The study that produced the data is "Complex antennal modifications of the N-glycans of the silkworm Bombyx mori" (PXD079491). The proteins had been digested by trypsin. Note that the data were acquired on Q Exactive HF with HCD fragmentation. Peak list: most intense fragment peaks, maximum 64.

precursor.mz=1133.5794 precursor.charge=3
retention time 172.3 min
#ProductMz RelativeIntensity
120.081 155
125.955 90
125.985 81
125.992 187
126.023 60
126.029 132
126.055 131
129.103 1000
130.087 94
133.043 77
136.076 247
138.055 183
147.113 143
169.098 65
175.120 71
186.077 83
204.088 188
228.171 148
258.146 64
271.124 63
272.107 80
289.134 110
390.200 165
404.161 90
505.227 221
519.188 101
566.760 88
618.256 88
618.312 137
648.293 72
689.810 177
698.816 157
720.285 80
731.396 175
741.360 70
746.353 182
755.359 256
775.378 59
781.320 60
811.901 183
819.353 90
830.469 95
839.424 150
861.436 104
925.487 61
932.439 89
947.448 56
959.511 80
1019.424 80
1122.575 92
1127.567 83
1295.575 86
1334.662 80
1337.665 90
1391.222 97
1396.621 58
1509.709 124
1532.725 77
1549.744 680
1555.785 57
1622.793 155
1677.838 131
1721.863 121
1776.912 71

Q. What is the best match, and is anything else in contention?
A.
#1 C[Carbamidomethyl]KDDVYTHLYTLIVKPDNTYEVLIDNEK [confident]

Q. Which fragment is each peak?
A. 129.10 is y1-H2O, 130.09 is y1-NH3, 133.04 is a1, 136.08 is Y immonium, 147.11 is y1, 228.17 is VK internal, 258.15 is y2-H2O, 271.12 is b2-H2O, 272.11 is b2-NH3, 289.13 is b2, 390.20 is y3, 404.16 is b3, 505.23 is y4, 519.19 is b4, 566.76 is b9 2+, 618.26 is b5, 618.31 is y5, 648.29 is b10 2+, 689.81 is b11-H2O 2+, 698.82 is b11 2+, 720.29 is PDNTYE internal, 731.40 is y6, 746.35 is b12-H2O 2+, 755.36 is b12 2+, 775.38 is y13 2+, 781.32 is b6, 811.90 is b13 2+, 830.47 is y7, 839.42 is y14 2+, 861.44 is b14 2+, 925.49 is b15 2+, 959.51 is y8, 1019.42 is b8, 1122.58 is y9, 1127.57 is parent-H2O 3+, 1295.58 is b10, 1334.66 is b22 2+, 1337.67 is y11, 1391.22 is y23 2+, 1396.62 is b11, 1509.71 is b12, 1532.73 is y13-NH3, 1549.74 is y13, 1555.79 is y26 2+, 1622.79 is b13, 1677.84 is y14, 1721.86 is b14, 1776.91 is y15